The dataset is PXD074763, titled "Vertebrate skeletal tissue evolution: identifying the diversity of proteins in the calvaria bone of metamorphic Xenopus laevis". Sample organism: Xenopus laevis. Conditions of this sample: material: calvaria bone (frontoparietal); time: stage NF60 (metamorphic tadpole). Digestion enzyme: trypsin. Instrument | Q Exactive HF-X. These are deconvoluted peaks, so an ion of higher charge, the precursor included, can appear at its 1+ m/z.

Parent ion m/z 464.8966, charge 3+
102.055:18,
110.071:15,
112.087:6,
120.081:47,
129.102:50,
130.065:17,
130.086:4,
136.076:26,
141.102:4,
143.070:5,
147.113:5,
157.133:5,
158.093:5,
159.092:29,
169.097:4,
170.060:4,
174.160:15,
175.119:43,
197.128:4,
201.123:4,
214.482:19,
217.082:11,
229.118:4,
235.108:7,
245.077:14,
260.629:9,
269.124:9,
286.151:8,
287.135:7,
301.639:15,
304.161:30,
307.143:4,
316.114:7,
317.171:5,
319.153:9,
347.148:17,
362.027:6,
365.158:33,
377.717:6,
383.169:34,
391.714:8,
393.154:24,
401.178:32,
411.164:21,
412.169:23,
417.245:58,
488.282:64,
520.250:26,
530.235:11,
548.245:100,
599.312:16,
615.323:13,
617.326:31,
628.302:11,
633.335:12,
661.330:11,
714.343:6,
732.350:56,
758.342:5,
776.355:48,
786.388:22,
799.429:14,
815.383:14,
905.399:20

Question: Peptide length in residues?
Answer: 11 residues.

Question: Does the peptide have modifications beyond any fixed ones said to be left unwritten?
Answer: No, none to report.

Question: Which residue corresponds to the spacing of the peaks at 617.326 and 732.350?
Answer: With a residue mass of 115.027, aspartate (D) matches the gap of 115.024.

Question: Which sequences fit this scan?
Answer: ERDFIDEALER (very high, 99%)

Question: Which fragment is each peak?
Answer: 548.245 is b4; 488.282 is y4; 417.245 is y3; 732.350 is y6; 776.355 is b6; 120.081 is Imm-F; 175.119 is y1; 383.169 is b3-H2O; 401.178 is b3; 617.326 is y5; 304.161 is y2; 520.250 is a4; 905.399 is b7; 102.055 is a1; 599.312 is y5-H2O; 245.077 is internal-DE; 633.335 is a5; 530.235 is b4-H2O; 217.082 is internal-DE-CO; 661.330 is b5; 269.124 is b2-NH3; 286.151 is b2; 287.135 is y2-NH3; 316.114 is internal-DEA; 112.087 is Imm-R-NH3; 714.343 is y6-H2O; 158.093 is y1-NH3; 758.342 is b6-H2O; 229.118 is internal-ID; 201.123 is internal-ID-CO